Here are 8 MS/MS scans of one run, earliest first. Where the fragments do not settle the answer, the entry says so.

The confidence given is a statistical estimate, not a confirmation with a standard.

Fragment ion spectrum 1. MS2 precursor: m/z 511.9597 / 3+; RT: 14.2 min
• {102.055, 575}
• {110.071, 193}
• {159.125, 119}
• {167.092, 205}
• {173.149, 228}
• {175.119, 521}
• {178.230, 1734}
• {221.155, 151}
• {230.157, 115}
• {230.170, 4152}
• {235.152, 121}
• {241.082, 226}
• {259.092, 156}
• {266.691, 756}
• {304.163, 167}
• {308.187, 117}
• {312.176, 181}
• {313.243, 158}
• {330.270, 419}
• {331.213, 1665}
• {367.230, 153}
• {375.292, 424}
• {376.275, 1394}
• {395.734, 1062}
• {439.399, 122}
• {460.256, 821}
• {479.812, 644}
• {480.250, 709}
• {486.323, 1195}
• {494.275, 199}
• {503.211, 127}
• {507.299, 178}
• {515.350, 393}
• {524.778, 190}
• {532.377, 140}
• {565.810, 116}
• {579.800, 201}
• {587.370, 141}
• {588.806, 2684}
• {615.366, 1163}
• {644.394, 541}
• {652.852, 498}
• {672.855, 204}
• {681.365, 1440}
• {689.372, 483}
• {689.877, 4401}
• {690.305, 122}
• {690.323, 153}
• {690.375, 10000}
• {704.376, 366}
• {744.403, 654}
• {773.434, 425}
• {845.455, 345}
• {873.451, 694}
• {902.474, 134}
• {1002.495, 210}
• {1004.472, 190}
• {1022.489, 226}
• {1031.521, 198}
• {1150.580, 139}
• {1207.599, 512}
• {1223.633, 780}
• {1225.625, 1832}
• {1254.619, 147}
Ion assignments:
102.055,immonium E
230.170,whole tag
235.152,b2-NH3++
266.691,y2++
308.187,b3++
330.270,a1+
331.213,y3++
376.275,y1+
395.734,y4++
460.256,y5++
486.323,b2+
515.350,y2-NH3+
524.778,y6++
532.377,y2+
579.800,b7++
587.370,a3+
588.806,y7++
615.366,b3+
644.394,y3-NH3+
744.403,b4+
773.434,y4-NH3+
845.455,a5+
873.451,b5+
902.474,y5-NH3+
1002.495,b6+
1031.521,y6-NH3+
Possible sequences:
1. (tmt)-KQEEEERK(tmt): 55%
2. K(tmt)QEEEERK(tmt): 40%
The peaks do not settle the modification site.

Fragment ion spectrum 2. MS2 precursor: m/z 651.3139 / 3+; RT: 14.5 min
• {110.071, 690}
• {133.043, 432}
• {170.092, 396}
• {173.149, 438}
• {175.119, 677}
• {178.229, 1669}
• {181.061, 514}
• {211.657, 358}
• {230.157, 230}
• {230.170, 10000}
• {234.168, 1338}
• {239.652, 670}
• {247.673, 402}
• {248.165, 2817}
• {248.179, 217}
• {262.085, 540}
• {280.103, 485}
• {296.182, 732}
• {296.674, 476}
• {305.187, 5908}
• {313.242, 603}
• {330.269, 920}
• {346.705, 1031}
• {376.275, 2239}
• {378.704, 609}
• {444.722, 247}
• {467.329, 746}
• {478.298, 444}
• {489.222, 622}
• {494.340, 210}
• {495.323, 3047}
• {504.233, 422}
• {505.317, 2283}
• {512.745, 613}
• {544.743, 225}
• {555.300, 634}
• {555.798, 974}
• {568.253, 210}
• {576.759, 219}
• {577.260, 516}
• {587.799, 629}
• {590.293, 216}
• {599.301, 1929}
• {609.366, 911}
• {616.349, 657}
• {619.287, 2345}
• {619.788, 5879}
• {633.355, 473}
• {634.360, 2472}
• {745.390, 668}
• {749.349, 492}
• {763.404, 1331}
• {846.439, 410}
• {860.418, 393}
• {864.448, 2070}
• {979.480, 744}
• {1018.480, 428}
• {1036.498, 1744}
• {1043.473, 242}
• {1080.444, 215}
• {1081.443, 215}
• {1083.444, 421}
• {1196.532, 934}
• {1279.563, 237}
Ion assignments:
110.071,immonium H
133.043,immonium C(cam)
230.170,whole tag
239.652,b2-NH3++
248.165,b2++
262.085,NM(ox) internal
296.182,b3-H2O++
296.674,b3-NH3++
305.187,b3++
330.269,a1+
376.275,y1+
378.704,b4++
467.329,a2+
478.298,b2-NH3+
495.323,b2+
505.317,y2+
544.743,b7++
609.366,b3+
616.349,y3-H2O+
634.360,y3+
745.390,y4-H2O+
763.404,y4+
846.439,y5-H2O+
864.448,y5+
979.480,y6+
1018.480,y7-H2O+
1036.498,y7+
1196.532,y8+
1279.563,y9-CH4SO+
Possible sequences:
1. (tmt)-KHNM(ox)C(cam)GDTEEEK(tmt): 80%
2. K(tmt)HNM(ox)C(cam)GDTEEEK(tmt): 20%
The peaks do not settle the modification site.

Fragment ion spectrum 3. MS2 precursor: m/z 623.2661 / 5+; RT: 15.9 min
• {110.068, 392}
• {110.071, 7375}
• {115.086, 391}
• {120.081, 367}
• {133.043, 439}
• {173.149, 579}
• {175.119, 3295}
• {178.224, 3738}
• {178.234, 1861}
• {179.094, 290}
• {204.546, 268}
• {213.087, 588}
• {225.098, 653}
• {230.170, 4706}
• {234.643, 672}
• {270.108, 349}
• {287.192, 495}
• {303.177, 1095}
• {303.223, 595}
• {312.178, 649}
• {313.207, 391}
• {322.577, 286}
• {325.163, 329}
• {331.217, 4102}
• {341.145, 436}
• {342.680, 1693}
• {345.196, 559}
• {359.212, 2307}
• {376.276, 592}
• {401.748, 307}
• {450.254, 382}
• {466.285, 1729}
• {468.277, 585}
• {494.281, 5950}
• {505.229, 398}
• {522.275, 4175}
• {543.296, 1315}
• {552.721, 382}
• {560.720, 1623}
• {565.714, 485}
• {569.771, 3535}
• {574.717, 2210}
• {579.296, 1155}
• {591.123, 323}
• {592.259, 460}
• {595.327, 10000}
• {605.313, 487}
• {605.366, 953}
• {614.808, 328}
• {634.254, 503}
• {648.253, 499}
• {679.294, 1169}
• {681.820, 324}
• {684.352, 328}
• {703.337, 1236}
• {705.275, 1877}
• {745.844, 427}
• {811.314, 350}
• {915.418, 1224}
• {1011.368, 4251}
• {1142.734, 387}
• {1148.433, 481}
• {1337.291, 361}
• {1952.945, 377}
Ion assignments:
110.071,immonium H
120.081,immonium F
133.043,immonium C(cam)
175.119,y1+
230.170,whole tag
234.643,y3++
270.108,PDG internal
312.178,y2+
341.145,PQD internal
342.680,y5++
345.196,b1+
468.277,y3+
505.229,b2+
565.714,b8-H2O++
569.771,y10++
574.717,b8++
592.259,b3+
648.253,b9++
679.294,b4+
681.820,y12++
684.352,y5+
705.275,b10++
745.844,y14++
811.314,b12++
1011.368,b7+
1148.433,b8+
Possible sequences:
1. (tmt)-DC(cam)SSC(cam)GDHFNPDGASHGGPQDTDRHR isolated at M+1: 99%

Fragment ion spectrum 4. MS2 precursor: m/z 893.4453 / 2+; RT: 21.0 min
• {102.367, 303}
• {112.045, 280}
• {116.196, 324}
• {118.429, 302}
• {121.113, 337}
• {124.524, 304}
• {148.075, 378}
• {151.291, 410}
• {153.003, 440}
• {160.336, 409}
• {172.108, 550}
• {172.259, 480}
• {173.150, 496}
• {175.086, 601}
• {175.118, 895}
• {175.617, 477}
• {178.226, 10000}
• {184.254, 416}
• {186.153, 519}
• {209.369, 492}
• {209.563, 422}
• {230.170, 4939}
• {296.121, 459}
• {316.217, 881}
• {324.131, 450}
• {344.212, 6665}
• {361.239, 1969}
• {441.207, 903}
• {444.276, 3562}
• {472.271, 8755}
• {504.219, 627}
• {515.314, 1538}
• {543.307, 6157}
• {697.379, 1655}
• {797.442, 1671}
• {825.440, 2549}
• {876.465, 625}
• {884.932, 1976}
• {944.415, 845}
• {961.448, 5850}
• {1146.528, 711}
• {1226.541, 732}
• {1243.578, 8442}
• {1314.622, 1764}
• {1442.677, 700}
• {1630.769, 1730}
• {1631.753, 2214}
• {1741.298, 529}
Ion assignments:
175.118,y1+
230.170,whole tag
316.217,a1+
344.212,b1+
441.207,PGASQ internal
444.276,a2+
472.271,b2+
504.219,y4-NH3+
515.314,a3+
543.307,b3+
697.379,b5+
797.442,a6+
825.440,b6+
884.932,p-NH3++
944.415,y9-NH3+
961.448,y9+
1146.528,y11+
1226.541,y12-NH3+
1243.578,y12+
1314.622,y13+
1442.677,y14+
Possible sequences:
1. (tmt)-NQAPGQPGASQW(ox)GSR: 30%
2. (tmt)-NQAPGQP(ox)GASQWGSR: 25%
3. anything else: 45%
The peaks do not settle the modification site.

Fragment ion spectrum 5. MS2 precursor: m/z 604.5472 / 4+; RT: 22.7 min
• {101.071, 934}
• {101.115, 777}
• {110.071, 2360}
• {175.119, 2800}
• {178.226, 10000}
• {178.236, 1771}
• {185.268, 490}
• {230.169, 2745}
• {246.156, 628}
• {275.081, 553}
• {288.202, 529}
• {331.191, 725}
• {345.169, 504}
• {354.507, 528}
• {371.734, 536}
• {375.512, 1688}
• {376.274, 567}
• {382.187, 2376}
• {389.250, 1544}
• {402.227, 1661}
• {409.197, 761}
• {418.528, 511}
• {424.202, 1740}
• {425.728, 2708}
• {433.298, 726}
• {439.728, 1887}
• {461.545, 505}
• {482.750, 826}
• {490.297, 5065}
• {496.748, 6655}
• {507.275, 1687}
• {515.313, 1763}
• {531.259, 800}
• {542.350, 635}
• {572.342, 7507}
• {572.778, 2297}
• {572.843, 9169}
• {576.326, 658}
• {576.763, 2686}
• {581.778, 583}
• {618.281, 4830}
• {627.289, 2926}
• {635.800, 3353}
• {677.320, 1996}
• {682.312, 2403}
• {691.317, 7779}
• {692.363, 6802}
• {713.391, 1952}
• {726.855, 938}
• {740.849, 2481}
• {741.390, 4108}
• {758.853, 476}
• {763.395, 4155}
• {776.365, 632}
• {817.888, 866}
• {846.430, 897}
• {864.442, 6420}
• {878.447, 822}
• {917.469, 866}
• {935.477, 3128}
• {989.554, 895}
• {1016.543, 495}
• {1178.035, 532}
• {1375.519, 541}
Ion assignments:
101.071,immonium Q
110.071,immonium H
175.119,y1+
230.169,whole tag
275.081,NC(cam) internal
288.202,y2+
389.250,y3+
418.528,b8+++
439.728,b5++
490.297,y4+
496.748,b6++
507.275,b2+
576.326,a3+
576.763,b7++
618.281,b8-H2O++
627.289,b8++
682.312,b9-H2O++
691.317,b9++
692.363,y6+
713.391,a4+
740.849,b10++
741.390,b4+
763.395,y7+
776.365,b11++
817.888,b12-H2O++
846.430,y8-H2O+
864.442,y8+
878.447,b5+
917.469,y9-H2O+
935.477,y9+
1016.543,y10-H2O+
Possible sequences:
1. (tmt)-W(kyn)SPHHNC(cam)TQVATASDTTLR: 90%

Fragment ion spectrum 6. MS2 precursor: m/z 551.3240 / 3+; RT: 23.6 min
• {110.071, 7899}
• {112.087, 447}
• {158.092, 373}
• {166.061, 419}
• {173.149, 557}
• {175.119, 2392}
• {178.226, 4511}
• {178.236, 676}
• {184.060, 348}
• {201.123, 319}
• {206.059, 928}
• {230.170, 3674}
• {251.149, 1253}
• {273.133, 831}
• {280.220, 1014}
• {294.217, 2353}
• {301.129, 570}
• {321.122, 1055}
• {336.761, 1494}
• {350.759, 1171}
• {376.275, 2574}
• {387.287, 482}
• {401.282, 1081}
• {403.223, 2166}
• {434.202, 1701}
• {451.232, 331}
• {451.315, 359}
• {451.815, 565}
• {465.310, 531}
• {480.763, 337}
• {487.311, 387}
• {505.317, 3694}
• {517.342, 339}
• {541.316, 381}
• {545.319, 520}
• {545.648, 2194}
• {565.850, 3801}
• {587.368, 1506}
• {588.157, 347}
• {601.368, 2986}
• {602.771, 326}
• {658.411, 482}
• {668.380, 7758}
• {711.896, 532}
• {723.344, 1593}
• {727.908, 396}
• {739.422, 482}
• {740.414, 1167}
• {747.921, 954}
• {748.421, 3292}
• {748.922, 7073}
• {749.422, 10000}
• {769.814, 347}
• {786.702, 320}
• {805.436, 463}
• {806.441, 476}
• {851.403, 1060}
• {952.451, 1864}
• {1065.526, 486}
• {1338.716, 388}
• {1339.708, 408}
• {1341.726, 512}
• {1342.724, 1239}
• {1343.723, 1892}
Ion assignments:
112.087,immonium R-NH3
158.092,y1-NH3+
175.119,y1+
230.170,whole tag
294.217,b1++
321.122,y2-NH3+
350.759,b2++
401.282,b3++
434.202,y3-NH3+
451.232,y3+
465.310,b4++
545.319,p-H2O+++
545.648,p-NH3+++
565.850,b6++
601.368,b7++
723.344,y6+
739.422,b9++
851.403,y7+
952.451,y8+
1065.526,y9+
Possible sequences:
1. (tmt)-K(tmt)ITQSNAIM(diox)R: 90%

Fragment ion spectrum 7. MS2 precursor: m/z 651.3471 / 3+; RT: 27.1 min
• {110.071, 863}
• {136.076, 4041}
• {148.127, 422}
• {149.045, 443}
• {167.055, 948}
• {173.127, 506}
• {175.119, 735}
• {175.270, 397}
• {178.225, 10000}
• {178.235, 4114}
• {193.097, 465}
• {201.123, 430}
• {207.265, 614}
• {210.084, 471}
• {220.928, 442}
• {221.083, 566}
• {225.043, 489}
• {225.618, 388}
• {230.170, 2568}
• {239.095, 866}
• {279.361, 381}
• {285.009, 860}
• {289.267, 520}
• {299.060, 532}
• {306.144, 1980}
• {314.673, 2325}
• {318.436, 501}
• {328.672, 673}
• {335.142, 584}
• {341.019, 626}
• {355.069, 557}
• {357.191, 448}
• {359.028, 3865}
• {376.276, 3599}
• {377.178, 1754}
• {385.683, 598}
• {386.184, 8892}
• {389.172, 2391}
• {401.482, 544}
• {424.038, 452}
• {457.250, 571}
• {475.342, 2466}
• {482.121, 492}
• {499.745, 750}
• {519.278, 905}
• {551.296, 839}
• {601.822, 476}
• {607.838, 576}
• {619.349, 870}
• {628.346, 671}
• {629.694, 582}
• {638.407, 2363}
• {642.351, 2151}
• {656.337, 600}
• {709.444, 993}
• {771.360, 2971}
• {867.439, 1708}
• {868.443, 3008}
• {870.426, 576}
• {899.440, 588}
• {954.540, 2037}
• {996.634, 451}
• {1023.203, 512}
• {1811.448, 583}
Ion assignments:
110.071,immonium H
136.076,immonium Y
230.170,whole tag
328.672,b3++
376.276,y1+
377.178,b4-H2O++
386.184,b4++
475.342,y2+
499.745,b6++
519.278,b2+
628.346,a3+
638.407,y3+
656.337,b3+
709.444,y4+
771.360,b4+
870.426,b5+
954.540,y7+
Possible sequences:
1. (tmt)-SW(ox)HDVQGSTAYVK(tmt): 70%
2. anything else: 30%

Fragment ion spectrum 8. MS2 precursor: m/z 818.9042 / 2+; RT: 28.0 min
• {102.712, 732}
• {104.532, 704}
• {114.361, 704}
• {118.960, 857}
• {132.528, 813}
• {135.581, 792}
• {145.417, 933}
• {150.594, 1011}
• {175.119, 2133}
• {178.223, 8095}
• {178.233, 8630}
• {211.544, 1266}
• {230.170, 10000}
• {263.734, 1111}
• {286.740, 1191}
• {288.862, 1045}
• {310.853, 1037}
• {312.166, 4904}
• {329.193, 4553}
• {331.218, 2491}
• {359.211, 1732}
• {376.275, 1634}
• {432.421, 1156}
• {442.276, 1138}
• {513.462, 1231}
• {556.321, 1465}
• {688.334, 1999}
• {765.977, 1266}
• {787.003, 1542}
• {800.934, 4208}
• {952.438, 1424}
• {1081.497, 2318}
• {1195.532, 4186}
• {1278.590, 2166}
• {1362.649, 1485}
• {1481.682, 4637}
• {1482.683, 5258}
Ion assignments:
175.119,y1+
230.170,whole tag
312.166,y3-NH3+
329.193,y3+
331.218,a1+
359.211,b1+
442.276,y4+
556.321,y5+
688.334,b4+
952.438,b6+
1081.497,b7+
1195.532,b8+
1278.590,y11+
Possible sequences:
1. (tmt)-Q(deam)AEETYENIPGR: 99%

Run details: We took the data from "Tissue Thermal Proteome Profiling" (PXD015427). The material is from Rattus norvegicus. enzyme=trypsin. MS2 spectra: HCD, acquired on Q Exactive.